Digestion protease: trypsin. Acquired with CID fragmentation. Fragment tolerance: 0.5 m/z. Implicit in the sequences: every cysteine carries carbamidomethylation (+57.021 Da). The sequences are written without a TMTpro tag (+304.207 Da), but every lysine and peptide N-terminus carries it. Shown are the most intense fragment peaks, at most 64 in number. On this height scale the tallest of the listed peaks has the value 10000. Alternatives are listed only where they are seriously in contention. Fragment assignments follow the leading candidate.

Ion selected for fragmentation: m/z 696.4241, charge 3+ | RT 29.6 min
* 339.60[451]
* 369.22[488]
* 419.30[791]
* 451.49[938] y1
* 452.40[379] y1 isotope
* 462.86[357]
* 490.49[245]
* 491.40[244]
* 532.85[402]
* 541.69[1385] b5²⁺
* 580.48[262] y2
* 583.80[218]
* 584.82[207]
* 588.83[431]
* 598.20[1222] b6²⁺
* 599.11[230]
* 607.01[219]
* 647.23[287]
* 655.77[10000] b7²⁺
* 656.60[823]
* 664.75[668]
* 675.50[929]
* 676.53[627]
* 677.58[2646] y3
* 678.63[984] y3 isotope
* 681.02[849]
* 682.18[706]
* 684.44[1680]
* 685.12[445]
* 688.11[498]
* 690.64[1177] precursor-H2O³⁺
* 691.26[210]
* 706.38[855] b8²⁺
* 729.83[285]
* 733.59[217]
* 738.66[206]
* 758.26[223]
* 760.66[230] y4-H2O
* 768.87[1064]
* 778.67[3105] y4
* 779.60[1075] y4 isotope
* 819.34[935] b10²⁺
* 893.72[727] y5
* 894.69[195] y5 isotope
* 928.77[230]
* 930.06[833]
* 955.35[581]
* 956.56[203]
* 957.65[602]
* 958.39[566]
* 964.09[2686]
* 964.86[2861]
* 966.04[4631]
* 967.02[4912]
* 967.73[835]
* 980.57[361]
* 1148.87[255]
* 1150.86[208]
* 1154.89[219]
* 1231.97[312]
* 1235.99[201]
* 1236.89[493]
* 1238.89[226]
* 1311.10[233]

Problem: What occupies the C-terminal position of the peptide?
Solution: It is lysine (K).

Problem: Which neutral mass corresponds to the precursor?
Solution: Taking the proton mass 1.00728 off the m/z and then multiplying by 3 gives 2086.250 Da.

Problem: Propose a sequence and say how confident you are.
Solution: KVSGTLDTPEK, probability 99%